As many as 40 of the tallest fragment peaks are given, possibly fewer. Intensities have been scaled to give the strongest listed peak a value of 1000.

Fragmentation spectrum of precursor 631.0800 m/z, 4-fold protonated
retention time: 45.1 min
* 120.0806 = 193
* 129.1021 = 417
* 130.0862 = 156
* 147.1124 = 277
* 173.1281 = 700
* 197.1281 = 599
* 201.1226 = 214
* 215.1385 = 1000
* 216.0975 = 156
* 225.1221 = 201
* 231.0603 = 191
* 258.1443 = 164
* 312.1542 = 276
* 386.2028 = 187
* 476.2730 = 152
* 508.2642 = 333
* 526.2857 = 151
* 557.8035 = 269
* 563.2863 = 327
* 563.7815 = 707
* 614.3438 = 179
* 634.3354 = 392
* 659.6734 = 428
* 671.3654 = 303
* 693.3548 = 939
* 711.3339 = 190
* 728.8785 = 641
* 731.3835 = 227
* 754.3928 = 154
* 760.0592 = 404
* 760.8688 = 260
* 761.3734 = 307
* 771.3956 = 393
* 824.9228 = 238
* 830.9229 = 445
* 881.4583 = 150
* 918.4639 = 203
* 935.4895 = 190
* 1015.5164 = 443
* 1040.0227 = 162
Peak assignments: 120.0806 [imm. F], 129.1021 [y1-H2O], 130.0862 [y1-NH3], 147.1124 [y1], 215.1385 [a2], 225.1221 [b2-H2O], 258.1443 [y2-H2O], 386.2028 [y7++], 508.2642 [y9++], 563.2863 [y10-H2O++], 563.7815 [y10-NH3++], 634.3354 [y6], 711.3339 [y12++], 760.8688 [y13++], 761.3734 [y13++ isotope], 771.3956 [y7], 824.9228 [y14++], 918.4639 [y8], 935.4895 [b15-H2O++], 1015.5164 [y9]
Best match: ELPTIYRKVYDQPFHSSALEK
How sure: high, 90%
PTMs: none; Molecular formula: C116H177N29O34; Calculated mass: 2520.3013 Da; Precursor error: -4.1 ppm; Share of listed intensity explained: 49%; Bond coverage: 8 of 20; Source protein: CST complex subunit STN1 (STN1, Q9H668); Species: Homo sapiens; Precursor neutral mass: 2520.291 Da

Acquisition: This sample is of Homo sapiens origin. Fragmentation mode: HCD.